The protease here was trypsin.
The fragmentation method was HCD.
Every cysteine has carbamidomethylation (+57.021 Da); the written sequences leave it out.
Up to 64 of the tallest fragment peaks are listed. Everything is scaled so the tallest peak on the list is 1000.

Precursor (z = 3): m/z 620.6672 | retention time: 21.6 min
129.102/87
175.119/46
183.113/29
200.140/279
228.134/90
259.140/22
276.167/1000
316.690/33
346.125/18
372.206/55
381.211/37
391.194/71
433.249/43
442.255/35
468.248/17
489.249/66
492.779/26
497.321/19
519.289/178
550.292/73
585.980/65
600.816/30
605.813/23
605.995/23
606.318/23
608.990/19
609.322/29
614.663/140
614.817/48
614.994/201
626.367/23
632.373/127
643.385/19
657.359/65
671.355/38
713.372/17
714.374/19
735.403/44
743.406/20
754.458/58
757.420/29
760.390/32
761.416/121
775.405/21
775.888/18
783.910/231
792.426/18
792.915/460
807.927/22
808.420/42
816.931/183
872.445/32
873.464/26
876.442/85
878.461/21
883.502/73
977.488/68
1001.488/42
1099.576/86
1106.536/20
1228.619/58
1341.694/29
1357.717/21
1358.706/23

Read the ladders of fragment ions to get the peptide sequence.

Precursor m/z 620.6672, charge 3+, neutral mass 1858.980 Da.

Take water plus a proton (19.018) as the start and read the y series from the C-terminus:
y1 175.119: +156.101 = R
y2 276.167: +101.048 = T
y3 391.194: +115.027 = D
y4 519.289: +128.095 = K
y5 632.373: +113.084 = L/I
y6 761.416: +129.043 = E
y7 876.442: +115.026 = D
y8 977.488: +101.046 = T
y9 1106.536: +129.048 = tentatively E
MH+ minus the last y ion: 753.45 = residues not identified by this step

b ladder, starting at 1.007 for a proton, read from the N-terminus:
b2 228.134: +227.127 = tentatively A + R, or L/I + N, or Q + V, order unknown
b4 497.321: +269.187 = tentatively L/I + R, order unknown
b5 626.367: +129.046 = E
b6 754.458: +128.091 = K
b7 883.502: +129.044 = tentatively E
b9 1099.576: +216.074 = tentatively D + T, or E + S, order unknown
b10 1228.619: +129.043 = E
b11 1341.694: +113.075 = L/I

So far the sequence reads {227.127}{269.187}EK{129.044}TDELKDTR, with masses in place of the unread parts. Mass does not tell L from I, so L stands for either.

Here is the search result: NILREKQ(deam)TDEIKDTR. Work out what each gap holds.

NI weighs 227.127, for the gap of 227.127.
LR weighs 269.185, for the gap of 269.187.
Q(deam) weighs 129.043, for the gap of 129.044.
The peptide's calculated mass is 1858.975 Da.

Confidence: firm
Peaks accounted for:
175.119 → y1
200.140 → a2
228.134 → b2
259.140 → y2-NH3
276.167 → y2
316.690 → y5 2+
346.125 → internal Q(deam)TD
372.206 → y6-H2O 2+
381.211 → y6 2+
391.194 → y3
433.249 → b7-H2O 2+
442.255 → b7 2+
489.249 → y8 2+
492.779 → b8 2+
497.321 → b4
519.289 → y4
550.292 → b9 2+
605.813 → b10-H2O 2+
606.318 → b10-H2O 2+ isotope
614.663 → precursor-H2O 3+
614.817 → b10 2+
614.994 → precursor-NH3 3+
626.367 → b5
632.373 → y5
671.355 → b11 2+
735.403 → b12 2+
743.406 → y6-H2O
754.458 → b6
760.390 → y12 2+
761.416 → y6
783.910 → b13-H2O 2+
792.915 → b13 2+
807.927 → y13-H2O 2+
808.420 → y13-NH3 2+
816.931 → y13 2+
876.442 → y7
883.502 → b7
977.488 → y8
1099.576 → b9
1106.536 → y9
1228.619 → b10
1341.694 → b11